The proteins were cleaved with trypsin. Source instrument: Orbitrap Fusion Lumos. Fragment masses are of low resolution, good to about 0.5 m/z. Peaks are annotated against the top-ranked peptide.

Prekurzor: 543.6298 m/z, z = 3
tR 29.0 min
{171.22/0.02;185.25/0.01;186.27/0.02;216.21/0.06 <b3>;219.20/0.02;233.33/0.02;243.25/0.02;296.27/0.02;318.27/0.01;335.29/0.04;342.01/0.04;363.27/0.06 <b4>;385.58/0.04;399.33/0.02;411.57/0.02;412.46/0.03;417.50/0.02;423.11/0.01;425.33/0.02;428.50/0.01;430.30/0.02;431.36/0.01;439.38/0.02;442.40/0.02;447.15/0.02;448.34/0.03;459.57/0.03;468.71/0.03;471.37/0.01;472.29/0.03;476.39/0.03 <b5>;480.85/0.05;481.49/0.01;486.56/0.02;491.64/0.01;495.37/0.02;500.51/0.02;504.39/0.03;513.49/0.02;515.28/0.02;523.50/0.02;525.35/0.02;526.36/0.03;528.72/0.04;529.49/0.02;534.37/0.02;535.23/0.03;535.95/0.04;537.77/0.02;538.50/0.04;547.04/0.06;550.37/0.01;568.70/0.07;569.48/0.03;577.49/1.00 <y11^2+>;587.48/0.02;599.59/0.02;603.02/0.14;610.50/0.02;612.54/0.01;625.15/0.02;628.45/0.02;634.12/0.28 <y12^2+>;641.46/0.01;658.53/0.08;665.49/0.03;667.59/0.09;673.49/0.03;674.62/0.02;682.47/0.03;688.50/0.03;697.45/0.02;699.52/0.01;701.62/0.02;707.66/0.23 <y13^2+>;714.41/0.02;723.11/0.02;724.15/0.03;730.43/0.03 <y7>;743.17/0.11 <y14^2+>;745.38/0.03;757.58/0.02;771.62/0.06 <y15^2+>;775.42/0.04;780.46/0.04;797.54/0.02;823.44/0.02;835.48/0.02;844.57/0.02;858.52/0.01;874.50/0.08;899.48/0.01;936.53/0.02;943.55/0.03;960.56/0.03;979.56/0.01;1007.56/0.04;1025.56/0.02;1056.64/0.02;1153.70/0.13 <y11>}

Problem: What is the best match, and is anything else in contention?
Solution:
- SGAFIPGIRPGEQTAK (0.99)

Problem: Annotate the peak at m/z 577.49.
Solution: m/z 577.49 is assigned as y11^2+, that is, the last 11 residues (PGIRPGEQTAK), charge 2+.

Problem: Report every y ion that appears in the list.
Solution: y7, y11, y12, y13, y14 and y15.

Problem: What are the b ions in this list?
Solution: b3, b4 and b5.

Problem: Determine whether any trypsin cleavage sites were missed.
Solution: Missed sites: 0.